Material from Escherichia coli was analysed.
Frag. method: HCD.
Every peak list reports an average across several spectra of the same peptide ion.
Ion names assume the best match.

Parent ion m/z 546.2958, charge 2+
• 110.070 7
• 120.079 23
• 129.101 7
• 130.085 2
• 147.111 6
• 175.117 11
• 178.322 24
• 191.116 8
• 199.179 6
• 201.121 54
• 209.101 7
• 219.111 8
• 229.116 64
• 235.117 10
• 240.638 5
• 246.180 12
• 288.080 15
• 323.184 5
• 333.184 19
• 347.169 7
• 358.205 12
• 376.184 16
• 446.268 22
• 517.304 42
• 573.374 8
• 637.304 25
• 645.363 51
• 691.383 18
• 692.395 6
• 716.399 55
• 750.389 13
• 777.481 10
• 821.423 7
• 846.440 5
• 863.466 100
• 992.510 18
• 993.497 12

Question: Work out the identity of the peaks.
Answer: {"175.12": "y1", "333.18": "y3", "446.27": "y4", "517.30": "y5", "645.36": "y6", "323.18": "y6++", "716.40": "y7", "863.47": "y8", "992.51": "y9", "229.12": "b2", "376.18": "b3", "201.12": "a2", "191.12": "internal FA-CO", "219.11": "internal FA", "347.17": "internal FAQ", "120.08": "immonium F", "993.50": "y9 isotope"}

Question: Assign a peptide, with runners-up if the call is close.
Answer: VEFAQALSAR
Assignment confidence: 99%

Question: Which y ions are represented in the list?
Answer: y1, y3, y4, y5, y6, y7, y8 and y9.

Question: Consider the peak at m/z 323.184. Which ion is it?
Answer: m/z 323.184: y6++, the last 6 residues (QALSAR), charge 2+.

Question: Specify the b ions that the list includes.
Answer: b2 and b3.